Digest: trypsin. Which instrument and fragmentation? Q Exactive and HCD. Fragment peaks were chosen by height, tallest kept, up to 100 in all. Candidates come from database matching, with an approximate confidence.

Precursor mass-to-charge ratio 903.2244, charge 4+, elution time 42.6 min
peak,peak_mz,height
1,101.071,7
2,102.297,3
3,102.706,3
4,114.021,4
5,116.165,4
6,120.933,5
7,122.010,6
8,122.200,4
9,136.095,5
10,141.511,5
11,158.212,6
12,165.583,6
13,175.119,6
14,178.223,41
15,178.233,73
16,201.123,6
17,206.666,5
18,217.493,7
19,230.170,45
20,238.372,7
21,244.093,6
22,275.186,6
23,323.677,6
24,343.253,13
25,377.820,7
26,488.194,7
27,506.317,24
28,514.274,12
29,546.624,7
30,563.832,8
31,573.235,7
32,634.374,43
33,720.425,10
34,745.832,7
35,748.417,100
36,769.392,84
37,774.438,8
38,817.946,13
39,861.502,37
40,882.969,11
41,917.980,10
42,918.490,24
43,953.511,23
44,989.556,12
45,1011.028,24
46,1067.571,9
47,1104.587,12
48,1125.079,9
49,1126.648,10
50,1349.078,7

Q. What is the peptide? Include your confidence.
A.
1. (tmt)-IYQNIQDGSLDLN(deam)AAESGVQHK(tmt)PSAPQGGR: very likely

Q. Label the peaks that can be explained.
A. 101.071 [immonium Q], 175.119 [y1], 201.123 [int(SL)], 230.170 [tag ion], 244.093 [int(QD)], 343.253 [b1], 506.317 [b2], 514.274 [y5], 563.832 [y9++], 634.374 [b3], 720.425 [a4], 748.417 [b4], 769.392 [y8], 774.438 [y13++], 817.946 [y14++], 861.502 [b5], 917.980 [y16++], 953.511 [y17++], 989.556 [b6], 1011.028 [y18++], 1067.571 [y19++], 1104.587 [b7], 1125.079 [y20++], 1126.648 [y9]